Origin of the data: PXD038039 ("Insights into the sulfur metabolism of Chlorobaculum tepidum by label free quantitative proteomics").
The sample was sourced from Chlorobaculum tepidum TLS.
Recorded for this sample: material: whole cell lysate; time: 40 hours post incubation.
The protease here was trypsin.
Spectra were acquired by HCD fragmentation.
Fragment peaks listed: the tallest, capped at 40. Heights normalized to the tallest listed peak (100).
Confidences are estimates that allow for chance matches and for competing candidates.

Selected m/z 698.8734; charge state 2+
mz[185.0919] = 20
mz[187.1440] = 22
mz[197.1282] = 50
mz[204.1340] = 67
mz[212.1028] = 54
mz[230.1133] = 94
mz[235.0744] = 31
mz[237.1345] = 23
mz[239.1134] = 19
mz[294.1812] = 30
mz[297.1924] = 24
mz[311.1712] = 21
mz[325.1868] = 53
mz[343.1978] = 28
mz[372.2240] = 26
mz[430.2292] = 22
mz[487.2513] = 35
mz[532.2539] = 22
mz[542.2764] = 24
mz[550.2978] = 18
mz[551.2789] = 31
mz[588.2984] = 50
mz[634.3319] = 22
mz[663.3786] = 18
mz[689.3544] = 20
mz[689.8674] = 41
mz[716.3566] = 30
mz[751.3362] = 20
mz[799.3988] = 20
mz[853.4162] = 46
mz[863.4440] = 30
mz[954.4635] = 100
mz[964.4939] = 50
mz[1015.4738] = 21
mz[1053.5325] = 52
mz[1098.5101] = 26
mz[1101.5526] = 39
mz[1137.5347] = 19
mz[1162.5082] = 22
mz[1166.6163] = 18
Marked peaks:
- y9, 863.4440
- y10, 964.4939
- y11, 1101.5526
- y11++, 551.2789
- b2, 197.1282
- y11-H2O++, 542.2764
- parent-H2O++, 689.8674
Sequences that fit:
* PVVHTSESGAATLK, fairly confident
Molecular formula: C60H101N17O21
Error: -2.5 ppm
Backbone bonds with an ion: 4 of 13
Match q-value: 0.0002
From protein: Chlorosome envelope protein H (csmH, H2VFJ1)
Peptide ends: one end was not made by the enzyme
Order not fixed by the main ion series: P1-V2, S6-K14